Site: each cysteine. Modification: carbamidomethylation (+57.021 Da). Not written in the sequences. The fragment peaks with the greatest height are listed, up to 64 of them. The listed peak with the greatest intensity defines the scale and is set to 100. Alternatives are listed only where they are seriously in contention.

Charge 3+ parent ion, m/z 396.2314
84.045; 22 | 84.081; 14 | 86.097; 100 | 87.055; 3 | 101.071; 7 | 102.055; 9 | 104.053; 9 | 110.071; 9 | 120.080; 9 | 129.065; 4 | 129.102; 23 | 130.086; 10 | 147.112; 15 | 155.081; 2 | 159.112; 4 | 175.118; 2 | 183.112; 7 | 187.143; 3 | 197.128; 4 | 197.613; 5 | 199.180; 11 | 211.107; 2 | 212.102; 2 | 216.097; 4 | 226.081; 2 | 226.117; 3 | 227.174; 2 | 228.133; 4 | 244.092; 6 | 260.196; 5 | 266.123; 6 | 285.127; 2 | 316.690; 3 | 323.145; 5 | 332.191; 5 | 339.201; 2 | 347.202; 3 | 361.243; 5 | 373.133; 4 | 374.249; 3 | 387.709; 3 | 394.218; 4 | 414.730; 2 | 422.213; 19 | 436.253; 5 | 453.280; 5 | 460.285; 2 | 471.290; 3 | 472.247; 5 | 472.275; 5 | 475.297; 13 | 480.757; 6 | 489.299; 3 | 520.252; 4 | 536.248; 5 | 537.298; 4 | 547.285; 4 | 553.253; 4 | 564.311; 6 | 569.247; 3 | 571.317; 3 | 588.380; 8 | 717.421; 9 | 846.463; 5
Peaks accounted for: 84.045 immonium E-H2O, 84.081 immonium K-NH3, 86.097 immonium L/I, 87.055 immonium N, 102.055 immonium E, 129.102 y1-H2O, 130.086 y1-NH3, 147.112 y1, 199.180 a2, 216.097 int NE-CO, 226.081 int NE-H2O, 227.174 b2, 228.133 int LN, 244.092 int NE, 373.133 int NEE, 374.249 y3, 414.730 y7-H2O²⁺, 472.247 y8-NH3²⁺, 475.297 y4, 480.757 y8²⁺, 537.298 y9²⁺, 588.380 y5, 717.421 y6, 846.463 y7
ID: ILNEEITARK, probability 0.99
Elemental formula: C51H91N15O17
Share of listed intensity explained: 60%
Backbone bonds with an ion: 8 of 9
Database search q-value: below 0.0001
Protein match: Envoplakin-like (LOC115575925, A0A671TZM8)
Residues: 1073-1082
Taxon: Sparus aurata
Observed mass: 1185.672 Da
Residues the ladder does not order: A8-R9

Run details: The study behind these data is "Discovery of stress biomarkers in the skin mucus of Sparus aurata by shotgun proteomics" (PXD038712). Sampled organism(s): Sparus aurata. The sample: material: skin mucus; treatment: hypoxia. Protein cleavage by trypsin. Data acquired on Q Exactive.